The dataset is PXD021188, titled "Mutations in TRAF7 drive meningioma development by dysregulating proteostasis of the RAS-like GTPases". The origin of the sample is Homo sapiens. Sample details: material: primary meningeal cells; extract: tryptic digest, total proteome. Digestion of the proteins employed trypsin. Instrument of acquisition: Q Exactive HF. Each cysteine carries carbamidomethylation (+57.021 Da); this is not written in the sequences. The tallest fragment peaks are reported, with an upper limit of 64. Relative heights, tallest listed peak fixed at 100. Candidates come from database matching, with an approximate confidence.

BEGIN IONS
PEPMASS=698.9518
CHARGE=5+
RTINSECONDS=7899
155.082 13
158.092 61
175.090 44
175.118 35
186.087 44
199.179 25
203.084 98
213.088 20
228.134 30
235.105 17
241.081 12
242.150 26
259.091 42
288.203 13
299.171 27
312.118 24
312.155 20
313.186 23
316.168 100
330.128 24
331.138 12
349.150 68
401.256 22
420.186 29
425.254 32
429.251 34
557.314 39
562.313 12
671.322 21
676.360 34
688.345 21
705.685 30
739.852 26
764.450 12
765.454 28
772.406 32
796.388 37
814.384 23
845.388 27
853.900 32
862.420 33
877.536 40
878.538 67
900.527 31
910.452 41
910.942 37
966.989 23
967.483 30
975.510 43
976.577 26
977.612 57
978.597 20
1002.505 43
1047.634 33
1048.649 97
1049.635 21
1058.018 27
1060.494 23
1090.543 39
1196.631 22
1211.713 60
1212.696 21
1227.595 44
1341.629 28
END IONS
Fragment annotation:
158.092	y1-NH3
175.090	a2
175.118	y1
203.084	b2
228.134	internal VQ
241.081	internal EE-H2O
242.150	internal IQ
259.091	internal EE
288.203	y2
299.171	internal AVQ
312.118	internal EEA-H2O
313.186	internal QAL
316.168	b3
330.128	internal EEA
401.256	a4
425.254	y3
429.251	b4
557.314	b5
562.313	y4
671.322	y11²⁺
676.360	y5
688.345	b6
739.852	y12²⁺
796.388	y13²⁺
814.384	b8-H2O
845.388	y7-NH3
853.900	y14²⁺
862.420	y7
910.452	y15²⁺
966.989	y16²⁺
967.483	y16²⁺ iso1
975.510	y8
1002.505	y17²⁺
1058.018	y18-NH3²⁺
1090.543	y9
1227.595	y10
1341.629	y11
Top candidate: MALIQMGSVEEAVQALIDLHNHDLGENHHLR [firm]
Calculated mass: 3489.7245 Da
Precursor error: -0.6 ppm
Cleavages seen: 21 of 30
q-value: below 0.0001
Source protein: Polypyrimidine tract-binding protein 1 (PTBP1, P26599)
Location: 519-549
Protein's organism: Homo sapiens
Measured neutral mass: 3489.723 Da
Residues whose order the peaks leave open: M1-A2, G7-Q14, G25-E26